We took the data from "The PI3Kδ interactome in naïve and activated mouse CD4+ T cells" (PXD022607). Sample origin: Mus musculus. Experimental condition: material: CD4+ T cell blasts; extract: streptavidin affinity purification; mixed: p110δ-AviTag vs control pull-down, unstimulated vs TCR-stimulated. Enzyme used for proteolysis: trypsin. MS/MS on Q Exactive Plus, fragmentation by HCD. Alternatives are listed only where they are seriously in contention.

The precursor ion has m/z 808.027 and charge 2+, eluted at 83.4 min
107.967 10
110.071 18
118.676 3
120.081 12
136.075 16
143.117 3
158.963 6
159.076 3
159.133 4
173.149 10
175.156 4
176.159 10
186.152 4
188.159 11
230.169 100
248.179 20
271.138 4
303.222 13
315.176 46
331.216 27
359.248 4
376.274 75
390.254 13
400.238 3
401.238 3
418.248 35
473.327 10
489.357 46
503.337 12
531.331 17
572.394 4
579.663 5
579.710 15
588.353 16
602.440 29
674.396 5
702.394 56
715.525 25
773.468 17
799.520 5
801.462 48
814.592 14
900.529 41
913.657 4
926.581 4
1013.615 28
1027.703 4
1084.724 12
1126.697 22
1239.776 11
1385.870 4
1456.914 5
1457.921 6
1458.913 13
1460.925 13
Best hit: [TMT6plex]-TSLGNVVLLLK[TMT6plex]
Estimated confidence: secure
Competing matches: n/a
PTMs: a TMT 6/10/11-plex tag on the N-terminus and a TMT 6/10/11-plex tag on K11
Neutral mass: 1614.039 Da
Order not fixed by the main ion series: none
Matched peaks:
230.169,intact tag
271.138,GNV internal
303.222,a1
331.216,b1
359.248,y1-17
376.274,y1
390.254,a2
400.238,b2-18
418.248,b2
489.357,y2
503.337,a3
531.331,b3
588.353,b4
602.440,y3
674.396,a5
702.394,b5
715.525,y4
773.468,a6
799.520,precursor-17^2+
801.462,b6
814.592,y5
900.529,b7
913.657,y6
1013.615,b8
1027.703,y7
1084.724,y8
1126.697,b9
1239.776,b10